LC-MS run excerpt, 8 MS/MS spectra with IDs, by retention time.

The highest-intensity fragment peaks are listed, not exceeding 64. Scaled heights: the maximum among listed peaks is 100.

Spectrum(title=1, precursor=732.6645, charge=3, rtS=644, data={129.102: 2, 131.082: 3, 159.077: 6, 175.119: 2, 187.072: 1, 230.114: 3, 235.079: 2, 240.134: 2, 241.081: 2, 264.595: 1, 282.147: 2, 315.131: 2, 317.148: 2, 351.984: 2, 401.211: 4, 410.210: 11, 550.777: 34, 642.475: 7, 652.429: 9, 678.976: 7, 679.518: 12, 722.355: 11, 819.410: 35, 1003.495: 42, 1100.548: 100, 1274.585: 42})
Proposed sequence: SAASSSSDAASSSPPSPPSHPER, probability 90%
From protein: Sel1 repeat-containing protein (PPAR00522_LOCUS374, A0A7S0UNX4)
Precursor neutral mass: 2194.972 Da
Identified fragments: 175.12: y1+, 401.21: y3+, 722.36: y6+, 819.41: y7+, 410.21: y7++, 1003.50: y9+, 1100.55: y10+, 550.78: y10++, 159.08: b2+, 230.11: b3+, 317.15: b4+, 131.08: a2+, 187.07: int. DA, 282.15: int. SPP

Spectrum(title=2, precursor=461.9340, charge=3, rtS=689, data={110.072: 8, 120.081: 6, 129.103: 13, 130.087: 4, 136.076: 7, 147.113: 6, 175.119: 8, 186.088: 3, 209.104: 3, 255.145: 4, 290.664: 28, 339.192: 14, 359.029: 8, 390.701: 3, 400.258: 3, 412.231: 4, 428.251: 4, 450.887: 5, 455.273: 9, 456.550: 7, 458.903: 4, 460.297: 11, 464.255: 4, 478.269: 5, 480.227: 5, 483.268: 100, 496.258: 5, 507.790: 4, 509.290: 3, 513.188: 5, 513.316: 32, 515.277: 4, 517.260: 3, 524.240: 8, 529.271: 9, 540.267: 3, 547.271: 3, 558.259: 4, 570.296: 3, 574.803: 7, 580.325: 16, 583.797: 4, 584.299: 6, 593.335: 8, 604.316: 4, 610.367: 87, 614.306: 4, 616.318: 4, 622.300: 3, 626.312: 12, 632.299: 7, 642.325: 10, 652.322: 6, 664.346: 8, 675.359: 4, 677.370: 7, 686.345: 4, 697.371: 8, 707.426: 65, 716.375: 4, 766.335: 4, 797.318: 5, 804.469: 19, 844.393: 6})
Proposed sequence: ASRPAPPPPPIQR, probability 99%
From protein: Uncharacterized protein (PPAR00522_LOCUS11487, A0A7S0UXZ6)
Precursor neutral mass: 1382.780 Da
Identified fragments: 175.12: y1+, 513.32: y4+, 610.37: y5+, 707.43: y6+, 804.47: y7+, 412.23: b4+, 483.27: b5+, 580.33: b6+, 290.66: b6++, 677.37: b7+, 339.19: b7++, 593.34: y5-NH3+, 478.27: y9-NH3++, 455.27: a5+

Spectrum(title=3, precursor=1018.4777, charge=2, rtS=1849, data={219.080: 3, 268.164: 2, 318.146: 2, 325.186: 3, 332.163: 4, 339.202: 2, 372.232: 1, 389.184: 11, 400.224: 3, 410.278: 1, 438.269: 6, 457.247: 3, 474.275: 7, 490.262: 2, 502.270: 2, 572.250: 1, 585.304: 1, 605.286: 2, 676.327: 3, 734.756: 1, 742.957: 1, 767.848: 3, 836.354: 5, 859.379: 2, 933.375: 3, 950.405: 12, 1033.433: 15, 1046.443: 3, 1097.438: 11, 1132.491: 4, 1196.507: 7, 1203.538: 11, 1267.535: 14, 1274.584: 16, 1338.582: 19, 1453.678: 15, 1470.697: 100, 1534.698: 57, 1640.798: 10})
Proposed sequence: M[+15.9949]ALGLPVAAVM[+15.9949]NC[+57.0215]ADNTGAK, probability 90%
From protein: 60S ribosomal protein L23 (PPAR00522_LOCUS13739, A0A7S0YIV3)
Precursor neutral mass: 2034.941 Da
Identified fragments: 490.26: y5+, 605.29: y6+, 676.33: y7+, 836.35: y8+, 950.41: y9+, 1097.44: y10+, 1196.51: y11+, 1267.54: y12+, 1338.58: y13+, 1534.70: y15+, 767.85: y15++, 219.08: b2+, 332.16: b3+, 389.18: b4+, 502.27: b5+, 933.38: y9-NH3+, 1033.43: y10-CH4SO+, 1203.54: y12-CH4SO+, 1274.58: y13-CH4SO+, 1470.70: y15-CH4SO+, 1640.80: y17-CH4SO+, 268.16: b3-CH4SO+, 325.19: b4-CH4SO+, 438.27: b5-CH4SO+, 474.28: a5+, 318.15: int. AVM[+15.9949], 339.20: int. PVAA, 585.30: int. PVAAVM[+15.9949]

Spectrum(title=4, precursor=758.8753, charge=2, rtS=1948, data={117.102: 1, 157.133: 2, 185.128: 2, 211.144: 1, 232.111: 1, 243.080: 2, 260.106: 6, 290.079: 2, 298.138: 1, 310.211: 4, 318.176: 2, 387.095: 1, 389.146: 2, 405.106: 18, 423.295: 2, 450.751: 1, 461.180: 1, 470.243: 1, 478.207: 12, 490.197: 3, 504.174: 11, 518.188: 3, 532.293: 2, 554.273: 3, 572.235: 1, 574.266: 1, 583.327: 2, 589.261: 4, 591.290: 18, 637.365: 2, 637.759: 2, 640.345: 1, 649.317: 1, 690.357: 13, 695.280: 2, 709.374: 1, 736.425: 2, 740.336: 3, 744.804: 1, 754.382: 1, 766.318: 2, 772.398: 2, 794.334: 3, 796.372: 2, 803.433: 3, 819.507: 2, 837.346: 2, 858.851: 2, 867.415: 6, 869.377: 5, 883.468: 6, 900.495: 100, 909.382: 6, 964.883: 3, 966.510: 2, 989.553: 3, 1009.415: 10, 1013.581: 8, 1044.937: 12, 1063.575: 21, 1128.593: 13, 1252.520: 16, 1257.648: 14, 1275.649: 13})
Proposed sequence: VC[+57.0215]EDIPIVLC[+57.0215]GNK, probability 99%
From protein: GTP-binding nuclear protein (PPAR00522_LOCUS17399, A0A7S0VB02)
Precursor neutral mass: 1515.736 Da
Identified fragments: 318.18: y3+, 478.21: y4+, 591.29: y5+, 690.36: y6+, 900.50: y8+, 450.75: y8++, 1013.58: y9+, 1257.65: y11+, 260.11: b2+, 389.15: b3+, 504.17: b4+, 461.18: y4-NH3+, 574.27: y5-NH3+, 883.47: y8-NH3+, 232.11: a2+, 211.14: int. IP, 290.08: int. C[+57.0215]E, 310.21: int. PIV, 387.10: int. C[+57.0215]ED-H2O, 405.11: int. C[+57.0215]ED, 423.30: int. IPIV, 518.19: int. C[+57.0215]EDI, 583.33: int. PIVLC[+57.0215], 640.35: int. PIVLC[+57.0215]G

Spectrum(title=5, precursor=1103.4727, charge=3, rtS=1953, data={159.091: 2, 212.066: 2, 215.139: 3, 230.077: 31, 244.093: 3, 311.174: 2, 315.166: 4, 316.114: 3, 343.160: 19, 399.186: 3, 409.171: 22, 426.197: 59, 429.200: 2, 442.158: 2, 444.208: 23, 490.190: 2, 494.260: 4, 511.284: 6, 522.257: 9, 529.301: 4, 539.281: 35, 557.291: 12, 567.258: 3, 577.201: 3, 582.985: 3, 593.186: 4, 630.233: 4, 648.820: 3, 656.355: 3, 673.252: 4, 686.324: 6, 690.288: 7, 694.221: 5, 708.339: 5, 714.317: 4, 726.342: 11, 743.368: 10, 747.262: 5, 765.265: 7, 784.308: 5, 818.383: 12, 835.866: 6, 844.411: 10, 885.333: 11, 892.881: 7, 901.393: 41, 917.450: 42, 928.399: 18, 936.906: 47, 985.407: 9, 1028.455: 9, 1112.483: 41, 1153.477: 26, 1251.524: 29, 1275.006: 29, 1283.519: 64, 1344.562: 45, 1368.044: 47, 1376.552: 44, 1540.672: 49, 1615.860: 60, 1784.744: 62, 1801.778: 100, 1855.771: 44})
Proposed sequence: DNLTLWTSDM[+15.9949]QDAPDNDRDGDVKLEDAEN, probability 90%
From protein: 14-3-3 domain-containing protein (PPAR00522_LOCUS3004, A0A7S0YEX3)
Precursor neutral mass: 3307.396 Da
Identified fragments: 577.20: y5+, 690.29: y6+, 818.38: y7+, 917.45: y8+, 1801.78: y16+, 901.39: y16++, 936.91: y17++, 1283.52: y23++, 1376.55: y24++, 230.08: b2+, 343.16: b3+, 444.21: b4+, 557.29: b5+, 743.37: b6+, 844.41: b7+, 244.09: y2-H2O+, 316.11: y3-NH3+, 673.25: y6-NH3+, 1784.74: y16-NH3+, 892.88: y16-NH3++, 1855.77: y17-NH3+, 928.40: y17-NH3++, 985.41: y18-H2O++, 1251.52: y23-CH4SO++, 1275.01: y23-NH3++, 1344.56: y24-CH4SO++, 1368.04: y24-NH3++, 212.07: b2-H2O+, 426.20: b4-H2O+, 539.28: b5-H2O+, 726.34: b6-NH3+, 1028.46: b9-H2O+, 1540.67: b14-CH4SO+, 315.17: a3+, 215.14: int. LT, 490.19: int. WTSD, 159.09: imm W

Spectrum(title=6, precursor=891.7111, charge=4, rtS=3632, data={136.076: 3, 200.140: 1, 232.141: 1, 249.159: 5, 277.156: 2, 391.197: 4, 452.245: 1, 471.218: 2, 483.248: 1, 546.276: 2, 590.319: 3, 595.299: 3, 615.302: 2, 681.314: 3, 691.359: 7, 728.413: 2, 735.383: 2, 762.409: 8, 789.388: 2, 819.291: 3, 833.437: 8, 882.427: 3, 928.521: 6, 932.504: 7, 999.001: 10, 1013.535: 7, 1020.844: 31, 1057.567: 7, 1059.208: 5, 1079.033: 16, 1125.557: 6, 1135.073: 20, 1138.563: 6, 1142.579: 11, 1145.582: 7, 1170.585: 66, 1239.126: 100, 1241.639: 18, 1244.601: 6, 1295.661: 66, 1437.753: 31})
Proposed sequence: LYNLDAGNIIHALC[+57.0215]FSPNRYWLVAATQSSIR, probability 90%
From protein: Guanine nucleotide-binding protein subunit beta-like protein (PPAR00522_LOCUS1000, A0A7S0UK89)
Precursor neutral mass: 3562.815 Da
Identified fragments: 590.32: y5+, 691.36: y6+, 762.41: y7+, 833.44: y8+, 932.50: y9+, 1135.07: y19++, 1170.59: y20++, 1239.13: y21++, 1437.75: y25++, 1020.84: y27+++, 277.16: b2+, 391.20: b3+, 1295.66: b12+, 249.16: a2+, 136.08: imm Y

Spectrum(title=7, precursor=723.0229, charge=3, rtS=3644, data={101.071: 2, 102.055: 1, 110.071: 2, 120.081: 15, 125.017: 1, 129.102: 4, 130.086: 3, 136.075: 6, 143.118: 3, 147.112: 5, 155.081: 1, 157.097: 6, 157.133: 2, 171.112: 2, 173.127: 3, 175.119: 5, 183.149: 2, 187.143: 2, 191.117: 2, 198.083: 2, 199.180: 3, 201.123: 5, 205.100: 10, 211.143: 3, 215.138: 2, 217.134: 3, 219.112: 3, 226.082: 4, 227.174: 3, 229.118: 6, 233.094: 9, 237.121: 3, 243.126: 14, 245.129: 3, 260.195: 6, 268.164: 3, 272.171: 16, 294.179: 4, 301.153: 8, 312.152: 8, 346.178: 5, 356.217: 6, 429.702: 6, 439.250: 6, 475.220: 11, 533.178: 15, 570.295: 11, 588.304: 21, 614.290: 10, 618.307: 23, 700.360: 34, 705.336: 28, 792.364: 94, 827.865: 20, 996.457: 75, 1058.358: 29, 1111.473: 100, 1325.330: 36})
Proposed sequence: TMLELLNQLDGFSSNEDIK, probability 99%
From protein: AAA+ ATPase domain-containing protein (PPAR00522_LOCUS22098, A0A7S0VM72)
Precursor neutral mass: 2166.047 Da
Identified fragments: 147.11: y1+, 260.20: y2+, 618.31: y5+, 705.34: y6+, 792.36: y7+, 996.46: y9+, 233.09: b2+, 346.18: b3+, 475.22: b4+, 588.30: b5+, 129.10: y1-H2O+, 130.09: y1-NH3+, 570.30: b5-H2O+, 205.10: a2+, 199.18: int. LL-CO, 201.12: int. LD-CO, 217.13: int. ML-CO, 227.17: int. LL, 229.12: int. LD, 245.13: int. ML, 356.22: int. LEL, 101.07: imm Q, 102.06: imm E, 120.08: imm F

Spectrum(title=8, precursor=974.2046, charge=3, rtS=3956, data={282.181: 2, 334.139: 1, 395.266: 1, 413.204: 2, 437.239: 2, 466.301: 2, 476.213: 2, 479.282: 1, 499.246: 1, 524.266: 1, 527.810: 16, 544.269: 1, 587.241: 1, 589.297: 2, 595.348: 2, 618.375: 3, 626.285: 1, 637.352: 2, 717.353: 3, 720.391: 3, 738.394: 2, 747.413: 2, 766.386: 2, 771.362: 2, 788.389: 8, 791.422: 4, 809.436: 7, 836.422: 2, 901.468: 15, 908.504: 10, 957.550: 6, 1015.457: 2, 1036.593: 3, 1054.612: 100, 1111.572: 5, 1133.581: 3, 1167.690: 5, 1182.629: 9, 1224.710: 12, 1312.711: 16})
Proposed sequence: AFADALQAIPIALAENSGLPPIESLTAVK, probability 90%
From protein: Uncharacterized protein (PPAR00522_LOCUS1817, A0A7S0UKN2)
Precursor neutral mass: 2919.592 Da
Identified fragments: 618.38: y6+, 747.41: y7+, 957.55: y9+, 479.28: y9++, 1054.61: y10+, 527.81: y10++, 1167.69: y11+, 1224.71: y12+, 476.21: b5+, 589.30: b6+, 717.35: b7+, 788.39: b8+, 901.47: b9+, 1182.63: b12+, 1036.59: y10-H2O+, 771.36: b8-NH3+, 282.18: int. AIP, 334.14: int. FAD, 395.27: int. AIPI, 437.24: int. PPIE, 466.30: int. PIALA, 524.27: int. PPIES, 637.35: int. PPIESL

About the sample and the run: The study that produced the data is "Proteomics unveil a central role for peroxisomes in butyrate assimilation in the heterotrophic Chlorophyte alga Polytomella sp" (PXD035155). The sample originates from Polytomella sp. SAG 198.80. The sample: strain: SAG 198.80; material: cells; medium: HBP medium with butyrate (1 gC/L); time: exponential growth phase. Proteins were subjected to digestion with trypsin. Instrument: Q Exactive HF.